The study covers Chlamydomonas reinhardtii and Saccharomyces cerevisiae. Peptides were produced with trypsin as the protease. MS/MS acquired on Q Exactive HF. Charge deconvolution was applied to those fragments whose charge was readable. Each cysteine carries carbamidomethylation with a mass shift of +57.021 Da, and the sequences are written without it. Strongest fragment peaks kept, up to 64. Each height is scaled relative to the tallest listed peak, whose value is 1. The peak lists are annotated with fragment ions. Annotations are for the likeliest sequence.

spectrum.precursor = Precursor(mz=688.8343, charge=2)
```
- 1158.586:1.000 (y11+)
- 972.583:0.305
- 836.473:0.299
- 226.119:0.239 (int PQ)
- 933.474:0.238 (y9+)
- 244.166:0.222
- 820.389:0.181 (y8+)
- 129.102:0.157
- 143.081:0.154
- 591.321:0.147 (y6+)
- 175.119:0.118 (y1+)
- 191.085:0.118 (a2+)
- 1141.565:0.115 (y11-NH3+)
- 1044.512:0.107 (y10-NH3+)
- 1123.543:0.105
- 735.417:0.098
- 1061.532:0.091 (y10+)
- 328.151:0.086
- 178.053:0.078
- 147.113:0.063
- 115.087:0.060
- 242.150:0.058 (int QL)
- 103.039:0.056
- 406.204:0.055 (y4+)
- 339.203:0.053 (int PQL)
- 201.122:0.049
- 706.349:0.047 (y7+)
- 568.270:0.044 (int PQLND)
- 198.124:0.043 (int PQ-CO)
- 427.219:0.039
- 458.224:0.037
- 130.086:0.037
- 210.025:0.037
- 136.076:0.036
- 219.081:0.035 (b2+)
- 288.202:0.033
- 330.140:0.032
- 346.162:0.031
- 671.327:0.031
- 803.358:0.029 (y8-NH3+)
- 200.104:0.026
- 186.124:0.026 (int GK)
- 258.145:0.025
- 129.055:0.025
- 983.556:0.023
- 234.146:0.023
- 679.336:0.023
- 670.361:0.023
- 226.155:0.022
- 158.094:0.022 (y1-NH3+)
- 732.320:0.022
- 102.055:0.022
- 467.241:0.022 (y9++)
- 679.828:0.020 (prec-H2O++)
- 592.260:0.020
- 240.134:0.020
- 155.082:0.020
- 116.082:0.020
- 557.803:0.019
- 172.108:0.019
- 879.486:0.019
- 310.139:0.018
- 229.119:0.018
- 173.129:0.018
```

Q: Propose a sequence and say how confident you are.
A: {"SMPQLNDGKGSSR": "99%"}

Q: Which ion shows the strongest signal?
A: m/z 1158.586 is y11+: the last 11 residues (PQLNDGKGSSR), charge 1+.